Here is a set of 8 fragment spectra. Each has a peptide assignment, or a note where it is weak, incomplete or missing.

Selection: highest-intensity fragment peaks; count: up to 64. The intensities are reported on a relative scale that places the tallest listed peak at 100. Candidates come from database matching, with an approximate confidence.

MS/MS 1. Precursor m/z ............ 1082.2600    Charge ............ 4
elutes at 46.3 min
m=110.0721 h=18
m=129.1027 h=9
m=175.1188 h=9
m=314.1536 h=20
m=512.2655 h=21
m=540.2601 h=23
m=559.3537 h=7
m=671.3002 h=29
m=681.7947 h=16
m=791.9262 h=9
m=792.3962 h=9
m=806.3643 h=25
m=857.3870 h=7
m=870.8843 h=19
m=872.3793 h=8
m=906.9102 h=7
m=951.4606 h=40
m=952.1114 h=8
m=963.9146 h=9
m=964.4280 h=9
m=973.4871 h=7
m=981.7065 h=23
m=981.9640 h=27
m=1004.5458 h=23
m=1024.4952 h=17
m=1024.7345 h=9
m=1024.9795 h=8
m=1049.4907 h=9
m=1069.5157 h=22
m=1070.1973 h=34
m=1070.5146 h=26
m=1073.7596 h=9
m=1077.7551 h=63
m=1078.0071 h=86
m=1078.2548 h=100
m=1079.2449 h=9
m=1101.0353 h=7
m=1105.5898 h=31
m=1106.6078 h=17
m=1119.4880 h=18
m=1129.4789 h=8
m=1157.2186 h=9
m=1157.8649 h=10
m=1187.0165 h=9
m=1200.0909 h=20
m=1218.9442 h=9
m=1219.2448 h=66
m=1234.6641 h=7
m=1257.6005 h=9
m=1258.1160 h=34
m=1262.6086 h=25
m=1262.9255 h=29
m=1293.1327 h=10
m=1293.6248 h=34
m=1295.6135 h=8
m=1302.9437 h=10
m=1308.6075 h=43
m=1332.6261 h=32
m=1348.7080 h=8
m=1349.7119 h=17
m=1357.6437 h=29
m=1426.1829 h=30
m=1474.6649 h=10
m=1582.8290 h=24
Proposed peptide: MTVAHMWFDNQIHEADTTENQSGVSFDKTSATWLALSR at M+1
Probability correct: 0.90
Could also be: none found
Modifications: none
Neutral mass: 4325.011 Da (M+1 peak)
Annotated peaks:
H immonium: 110.0721
y(1): 175.1188
b(3)-H2O: 314.1536
a(5): 512.2655
b(5): 540.2601
y(5): 559.3537
b(6): 671.3002
y(14)++: 791.9262
b(13)++: 806.3643
b(7): 857.3870
b(14)++: 870.8843
b(16)++: 963.9146
y(9): 1004.5458
y(29)+++: 1069.5157
precursor-NH3++++: 1077.7551
precursor-NH3++++ isotope: 1078.0071
precursor-NH3++++ 2nd isotope: 1078.2548
y(10): 1105.5898
b(9): 1119.4880
b(19)++: 1129.4789
y(22)++: 1200.0909
y(23)++: 1257.6005
y(33)+++: 1262.6086
y(24)++: 1293.1327
y(24)++ isotope: 1293.6248
y(12): 1348.7080
y(12) isotope: 1349.7119
y(25)++: 1357.6437
y(26)++: 1426.1829
b(12): 1474.6649
y(14): 1582.8290

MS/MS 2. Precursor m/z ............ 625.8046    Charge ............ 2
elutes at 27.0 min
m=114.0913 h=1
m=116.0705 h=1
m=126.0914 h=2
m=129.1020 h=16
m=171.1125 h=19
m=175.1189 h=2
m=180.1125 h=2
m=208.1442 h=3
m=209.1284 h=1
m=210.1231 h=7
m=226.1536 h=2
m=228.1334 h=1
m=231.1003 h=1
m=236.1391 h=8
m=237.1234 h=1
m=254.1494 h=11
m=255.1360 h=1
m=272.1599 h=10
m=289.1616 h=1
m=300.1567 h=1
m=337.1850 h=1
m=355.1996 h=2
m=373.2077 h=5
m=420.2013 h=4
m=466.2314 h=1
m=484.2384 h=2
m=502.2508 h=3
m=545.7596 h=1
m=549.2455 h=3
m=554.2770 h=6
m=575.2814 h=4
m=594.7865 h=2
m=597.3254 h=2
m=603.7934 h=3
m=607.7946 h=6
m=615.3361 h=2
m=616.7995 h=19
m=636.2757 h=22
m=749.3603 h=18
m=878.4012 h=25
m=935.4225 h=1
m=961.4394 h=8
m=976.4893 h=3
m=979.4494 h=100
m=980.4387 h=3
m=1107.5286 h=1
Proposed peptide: [+42.0106]-TKTEISEMNR
Probability correct: 0.99
Could also be: none found
Modifications: acetylation on the N-terminus
Neutral mass: 1249.595 Da
Annotated peaks:
a(1): 116.0705
y(1): 175.1189
b(2)-H2O: 254.1494
b(2)-NH3: 255.1360
b(2): 272.1599
y(2): 289.1616
b(3)-H2O: 355.1996
b(3): 373.2077
y(3): 420.2013
b(4)-H2O: 484.2384
b(4): 502.2508
y(9)-NH3++: 545.7596
y(4): 549.2455
y(9)++: 554.2770
b(5)-H2O: 597.3254
b(5): 615.3361
precursor-H2O++: 616.7995
y(5): 636.2757
y(6): 749.3603
y(7): 878.4012
y(8)-H2O: 961.4394
y(8): 979.4494

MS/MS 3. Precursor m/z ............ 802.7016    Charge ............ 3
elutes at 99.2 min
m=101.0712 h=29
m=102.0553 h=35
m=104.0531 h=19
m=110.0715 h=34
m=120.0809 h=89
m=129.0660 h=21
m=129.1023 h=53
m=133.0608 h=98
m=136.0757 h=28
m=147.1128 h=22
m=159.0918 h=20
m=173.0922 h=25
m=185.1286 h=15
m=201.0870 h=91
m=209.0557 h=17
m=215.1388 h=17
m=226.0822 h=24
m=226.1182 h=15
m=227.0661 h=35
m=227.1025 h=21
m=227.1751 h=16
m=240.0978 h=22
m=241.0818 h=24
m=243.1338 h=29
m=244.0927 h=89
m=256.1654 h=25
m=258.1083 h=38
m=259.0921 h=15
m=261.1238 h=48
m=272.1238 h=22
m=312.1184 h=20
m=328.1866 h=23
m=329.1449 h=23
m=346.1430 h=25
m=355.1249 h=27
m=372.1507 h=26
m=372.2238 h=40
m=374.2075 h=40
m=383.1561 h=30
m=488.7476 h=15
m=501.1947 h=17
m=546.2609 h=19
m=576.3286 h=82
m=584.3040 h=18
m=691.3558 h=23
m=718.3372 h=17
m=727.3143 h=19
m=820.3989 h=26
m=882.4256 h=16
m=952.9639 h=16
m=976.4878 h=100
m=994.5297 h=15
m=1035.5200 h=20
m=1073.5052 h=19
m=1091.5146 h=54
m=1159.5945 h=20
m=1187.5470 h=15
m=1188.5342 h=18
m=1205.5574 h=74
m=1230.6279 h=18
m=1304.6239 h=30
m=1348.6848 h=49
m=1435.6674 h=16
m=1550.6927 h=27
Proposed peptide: DQQEAALVDMVNDGVEDLRC[+57.0215]K at M+1
Probability correct: 0.80
Could also be: DQQ[+0.9840]EAALVDMVNDGVEDLRC[+57.0215]K (confidence 0.10)
Neutral mass: 2405.083 Da (M+1 peak)
Annotated peaks (first sequence):
Q immonium: 101.0712
E immonium: 102.0553
M immonium: 104.0531
y(1)-H2O: 129.1023
y(1): 147.1128
b(2)-H2O: 226.0822
b(2)-NH3: 227.0661
b(2): 244.0927
internal AAL: 256.1654
internal EAA: 272.1238
internal LVD: 328.1866
internal QEA: 329.1449
internal VDM: 346.1430
b(3)-NH3: 355.1249
b(3): 372.1507
y(8)++: 488.7476
b(4): 501.1947
y(9)++: 546.2609
y(4): 576.3286
y(5): 691.3558
y(12)++: 718.3372
y(6): 820.3989
y(17)++: 952.9639
y(8): 976.4878
y(9)-H2O: 1073.5052
y(9): 1091.5146
y(10)-H2O: 1187.5470
y(10)-NH3: 1188.5342
y(10): 1205.5574
y(11): 1304.6239
y(12): 1435.6674
y(13): 1550.6927

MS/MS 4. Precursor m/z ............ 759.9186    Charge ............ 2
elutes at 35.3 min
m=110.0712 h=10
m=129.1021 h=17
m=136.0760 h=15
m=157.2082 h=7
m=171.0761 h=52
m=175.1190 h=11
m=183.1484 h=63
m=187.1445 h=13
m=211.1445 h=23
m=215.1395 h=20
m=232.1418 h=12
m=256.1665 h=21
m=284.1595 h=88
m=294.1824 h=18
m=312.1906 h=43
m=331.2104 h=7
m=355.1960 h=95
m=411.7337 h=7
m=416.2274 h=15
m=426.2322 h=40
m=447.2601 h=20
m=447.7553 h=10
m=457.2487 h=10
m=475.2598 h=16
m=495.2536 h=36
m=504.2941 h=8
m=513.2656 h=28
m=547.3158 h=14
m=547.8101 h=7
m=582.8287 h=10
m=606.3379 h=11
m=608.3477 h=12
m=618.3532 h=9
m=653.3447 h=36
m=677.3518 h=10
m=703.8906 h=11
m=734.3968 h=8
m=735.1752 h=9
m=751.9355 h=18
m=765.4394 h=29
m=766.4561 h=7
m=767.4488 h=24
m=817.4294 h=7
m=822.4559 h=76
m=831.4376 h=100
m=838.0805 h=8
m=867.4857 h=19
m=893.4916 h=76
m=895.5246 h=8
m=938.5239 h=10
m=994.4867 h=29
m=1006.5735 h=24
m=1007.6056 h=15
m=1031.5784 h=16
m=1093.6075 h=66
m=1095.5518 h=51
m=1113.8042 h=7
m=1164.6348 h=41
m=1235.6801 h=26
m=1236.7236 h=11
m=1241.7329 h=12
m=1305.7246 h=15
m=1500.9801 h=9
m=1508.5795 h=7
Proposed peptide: [+42.0106]-AGLAASLAGPHSIVGR
Probability correct: 0.99
Could also be: none found
Modifications: acetylation on the N-terminus
Neutral mass: 1517.823 Da
Annotated peaks:
H immonium: 110.0712
b(2): 171.0761
y(1): 175.1190
y(2): 232.1418
a(3): 256.1665
b(3): 284.1595
y(3): 331.2104
b(4): 355.1960
y(8)++: 411.7337
b(5): 426.2322
y(9)++: 447.2601
b(6)-H2O: 495.2536
b(6): 513.2656
y(11)++: 547.3158
y(12)++: 582.8287
b(7)-H2O: 608.3477
y(13)++: 618.3532
y(7): 765.4394
y(8): 822.4559
y(9): 893.4916
y(10): 1006.5735
y(11): 1093.6075
y(12): 1164.6348
y(13): 1235.6801

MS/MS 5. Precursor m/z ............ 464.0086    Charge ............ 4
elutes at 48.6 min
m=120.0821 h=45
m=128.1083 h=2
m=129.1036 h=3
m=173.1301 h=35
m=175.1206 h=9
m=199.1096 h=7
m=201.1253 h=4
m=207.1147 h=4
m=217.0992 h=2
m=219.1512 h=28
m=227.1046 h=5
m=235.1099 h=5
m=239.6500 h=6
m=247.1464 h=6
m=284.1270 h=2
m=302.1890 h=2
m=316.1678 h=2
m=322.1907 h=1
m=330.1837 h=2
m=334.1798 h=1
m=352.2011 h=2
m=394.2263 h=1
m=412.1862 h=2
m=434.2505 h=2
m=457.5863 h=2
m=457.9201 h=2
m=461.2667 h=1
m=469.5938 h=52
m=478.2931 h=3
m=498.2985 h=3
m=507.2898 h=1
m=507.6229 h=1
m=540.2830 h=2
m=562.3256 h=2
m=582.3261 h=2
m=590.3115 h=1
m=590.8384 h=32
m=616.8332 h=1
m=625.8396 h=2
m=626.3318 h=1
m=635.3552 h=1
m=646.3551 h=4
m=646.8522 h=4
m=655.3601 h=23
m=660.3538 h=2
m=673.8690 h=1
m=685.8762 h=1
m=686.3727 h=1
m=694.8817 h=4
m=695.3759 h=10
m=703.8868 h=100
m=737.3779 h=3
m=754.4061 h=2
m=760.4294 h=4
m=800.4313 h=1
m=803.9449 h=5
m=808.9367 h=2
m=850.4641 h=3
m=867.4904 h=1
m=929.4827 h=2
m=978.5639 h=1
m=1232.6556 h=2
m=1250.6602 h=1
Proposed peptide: VFSIPEGQKLFEFRR
Probability correct: 0.99
Could also be: none found
Modifications: none
Neutral mass: 1852.005 Da
Annotated peaks:
F immonium: 120.0821
internal SI-CO: 173.1301
y(1): 175.1206
internal PE-CO: 199.1096
internal SI: 201.1253
internal FS-CO: 207.1147
internal FS-H2O: 217.0992
a(2): 219.1512
internal PE: 227.1046
internal FS: 235.1099
y(3)++: 239.6500
b(2): 247.1464
internal PEG: 284.1270
b(3)-H2O: 316.1678
b(3): 334.1798
y(9)+++: 394.2263
internal PEGQ: 412.1862
y(6)++: 434.2505
y(3)-NH3: 461.2667
y(11)+++: 469.5938
y(3): 478.2931
y(7)++: 498.2985
y(12)+++: 507.2898
y(12)+++ isotope: 507.6229
internal PEGQK: 540.2830
y(8)++: 562.3256
y(9)-NH3++: 582.3261
y(4)-NH3: 590.3115
y(9)++: 590.8384
y(10)-H2O++: 646.3551
y(10)-NH3++: 646.8522
y(10)++: 655.3601
y(11)-H2O++: 694.8817
y(11)-NH3++: 695.3759
y(11)++: 703.8868
y(5)-NH3: 737.3779
y(5): 754.4061
y(12)++: 760.4294
y(13)++: 803.9449
y(6)-NH3: 850.4641
y(6): 867.4904
y(7)-NH3: 978.5639

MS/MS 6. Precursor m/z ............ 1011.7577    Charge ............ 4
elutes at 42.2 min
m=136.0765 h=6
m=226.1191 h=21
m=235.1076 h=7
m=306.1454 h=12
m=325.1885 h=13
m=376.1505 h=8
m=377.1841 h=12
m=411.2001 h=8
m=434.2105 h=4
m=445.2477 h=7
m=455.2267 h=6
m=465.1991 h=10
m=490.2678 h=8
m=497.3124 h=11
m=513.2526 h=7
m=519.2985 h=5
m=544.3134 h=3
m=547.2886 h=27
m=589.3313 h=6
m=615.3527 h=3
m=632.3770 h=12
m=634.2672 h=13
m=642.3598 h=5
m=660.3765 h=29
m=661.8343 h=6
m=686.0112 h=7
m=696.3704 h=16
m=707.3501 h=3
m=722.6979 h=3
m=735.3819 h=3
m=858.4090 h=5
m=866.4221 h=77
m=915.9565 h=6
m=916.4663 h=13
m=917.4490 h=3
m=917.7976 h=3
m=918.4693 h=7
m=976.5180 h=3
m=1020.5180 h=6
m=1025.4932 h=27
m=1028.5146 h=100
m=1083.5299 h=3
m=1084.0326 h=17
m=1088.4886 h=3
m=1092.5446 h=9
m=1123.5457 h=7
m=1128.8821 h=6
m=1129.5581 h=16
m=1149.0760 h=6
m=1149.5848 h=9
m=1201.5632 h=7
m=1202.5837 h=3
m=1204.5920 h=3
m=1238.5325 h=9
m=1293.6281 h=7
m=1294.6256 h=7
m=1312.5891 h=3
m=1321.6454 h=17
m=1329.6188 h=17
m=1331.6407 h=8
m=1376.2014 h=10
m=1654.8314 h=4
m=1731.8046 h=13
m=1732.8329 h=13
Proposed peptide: AYAALGLPYMNQPQTQLQPQVPGQQPAQPQTHQQMR
Probability correct: 0.90
Could also be: none found
Modifications: none
Neutral mass: 4043.002 Da
Annotated peaks:
Y immonium: 136.0765
internal QP: 226.1191
b(2): 235.1076
b(3): 306.1454
internal PQV: 325.1885
b(4): 377.1841
internal PGQQ: 411.2001
internal QPQT: 455.2267
b(5): 490.2678
y(8)++: 513.2526
b(6): 547.2886
a(7): 632.3770
internal PYMNQ: 634.2672
b(7)-H2O: 642.3598
b(7): 660.3765
y(18)+++: 686.0112
internal PQTQLQ: 696.3704
y(15)++: 866.4221
y(16)++: 915.9565
y(24)+++: 917.7976
y(8): 1025.4932
y(18)++: 1028.5146
y(19)-H2O++: 1083.5299
y(19)-NH3++: 1084.0326
y(19)++: 1092.5446
y(29)+++: 1128.8821
y(20)++: 1149.0760
y(20)++ isotope: 1149.5848
y(21)-NH3++: 1204.5920
b(12): 1293.6281
b(12) isotope: 1294.6256
y(11): 1321.6454
y(24)++: 1376.2014

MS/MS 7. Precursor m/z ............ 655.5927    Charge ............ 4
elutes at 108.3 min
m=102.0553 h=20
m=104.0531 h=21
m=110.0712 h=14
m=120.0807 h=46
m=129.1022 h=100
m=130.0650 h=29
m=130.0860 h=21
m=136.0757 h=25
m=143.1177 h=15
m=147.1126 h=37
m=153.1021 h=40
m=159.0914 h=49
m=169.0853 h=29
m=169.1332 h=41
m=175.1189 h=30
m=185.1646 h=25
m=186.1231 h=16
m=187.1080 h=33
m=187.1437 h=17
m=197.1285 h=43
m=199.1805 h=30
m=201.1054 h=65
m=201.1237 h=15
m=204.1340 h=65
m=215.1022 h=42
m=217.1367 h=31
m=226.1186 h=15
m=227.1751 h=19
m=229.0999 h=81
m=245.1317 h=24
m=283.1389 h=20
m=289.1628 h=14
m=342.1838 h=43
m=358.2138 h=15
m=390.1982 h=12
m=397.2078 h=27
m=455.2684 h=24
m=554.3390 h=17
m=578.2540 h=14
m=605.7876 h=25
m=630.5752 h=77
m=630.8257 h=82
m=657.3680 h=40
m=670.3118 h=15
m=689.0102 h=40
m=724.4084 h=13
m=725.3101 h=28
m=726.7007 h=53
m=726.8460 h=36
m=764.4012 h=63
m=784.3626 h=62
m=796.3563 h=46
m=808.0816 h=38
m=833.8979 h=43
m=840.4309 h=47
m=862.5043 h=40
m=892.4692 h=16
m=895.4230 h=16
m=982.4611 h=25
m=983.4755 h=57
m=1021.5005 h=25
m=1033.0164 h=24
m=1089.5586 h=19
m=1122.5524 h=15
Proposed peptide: VPMILVGNKVDLEGEREVSYGEGK at M+1
Probability correct: 0.90
Could also be: none found
Modifications: none
Neutral mass: 2618.342 Da (M+1 peak)
Annotated peaks:
E immonium: 102.0553
M immonium: 104.0531
y(1)-H2O: 129.1022
y(1)-NH3: 130.0860
Y immonium: 136.0757
y(1): 147.1126
a(2): 169.1332
y(2)-H2O: 186.1231
y(2)-NH3: 187.1080
b(2): 197.1285
y(2): 204.1340
internal PMI: 342.1838
internal MIL: 358.2138
y(4): 390.1982
internal PMIL: 455.2684
b(5): 554.3390
y(11)++: 605.7876
y(23)++++: 630.5752
y(23)++++ isotope: 630.8257
y(12)++: 670.3118
y(19)+++: 689.0102
b(14)-H2O++: 724.4084
y(20)+++: 726.7007
y(13)++: 726.8460
y(21)+++: 764.4012
y(14)++: 784.3626
y(22)+++: 808.0816
y(15)++: 833.8979
y(23)+++: 840.4309
y(18)++: 983.4755
y(19)++: 1033.0164
y(20)++: 1089.5586

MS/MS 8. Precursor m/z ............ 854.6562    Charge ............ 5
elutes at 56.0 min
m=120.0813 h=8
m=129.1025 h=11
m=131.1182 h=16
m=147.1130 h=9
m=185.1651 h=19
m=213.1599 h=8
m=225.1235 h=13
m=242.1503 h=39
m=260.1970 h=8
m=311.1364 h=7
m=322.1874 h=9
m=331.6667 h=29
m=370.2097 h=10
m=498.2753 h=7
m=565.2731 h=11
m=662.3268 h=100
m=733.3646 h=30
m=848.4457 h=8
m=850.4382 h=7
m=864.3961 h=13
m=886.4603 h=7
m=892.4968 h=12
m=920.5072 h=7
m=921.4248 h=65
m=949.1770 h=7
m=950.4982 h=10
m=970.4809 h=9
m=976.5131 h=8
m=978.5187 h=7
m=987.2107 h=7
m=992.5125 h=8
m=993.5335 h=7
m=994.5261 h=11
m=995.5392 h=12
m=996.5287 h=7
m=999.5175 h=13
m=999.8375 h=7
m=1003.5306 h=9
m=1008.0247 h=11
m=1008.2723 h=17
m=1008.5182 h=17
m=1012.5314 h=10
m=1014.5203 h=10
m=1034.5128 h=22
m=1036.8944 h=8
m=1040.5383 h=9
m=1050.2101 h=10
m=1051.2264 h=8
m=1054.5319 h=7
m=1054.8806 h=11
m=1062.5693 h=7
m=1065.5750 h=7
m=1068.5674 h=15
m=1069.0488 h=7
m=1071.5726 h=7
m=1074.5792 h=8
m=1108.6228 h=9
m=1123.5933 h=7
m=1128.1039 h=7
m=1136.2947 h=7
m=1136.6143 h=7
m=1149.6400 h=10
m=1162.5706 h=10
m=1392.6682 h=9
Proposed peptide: LQQAVRQNGLMSGLM[+15.9949]QMLLLKVSAHITEQLGMAPGGEFR
Probability correct: 0.40
Could also be: LQQAVRQNGLM[+15.9949]SGLMQMLLLKVSAHITEQLGMAPGGEFR (confidence 0.35); LQQAVRQNGLMSGLMQM[+15.9949]LLLKVSAHITEQLGMAPGGEFR (confidence 0.15)
Neutral mass: 4268.245 Da
Annotated peaks (first sequence):
F immonium: 120.0813
b(2)-NH3: 225.1235
b(2): 242.1503
y(2): 322.1874
y(6)++: 331.6667
b(3): 370.2097
b(9)++: 498.2753
y(5): 565.2731
y(6): 662.3268
y(7): 733.3646
y(8): 864.3961
b(16)++: 886.4603
b(8)-H2O: 920.5072
y(9): 921.4248
b(9)-NH3: 978.5187
b(27)+++: 993.5335
b(9): 995.5392
b(18)-H2O++: 999.5175
b(18)++: 1008.5182
y(19)++: 1014.5203
y(10): 1034.5128
y(29)+++: 1054.5319
b(10): 1108.6228
y(11): 1162.5706
y(13): 1392.6682

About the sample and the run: Material from Homo sapiens was analysed. Digest: trypsin. Note that fragmentation was by HCD.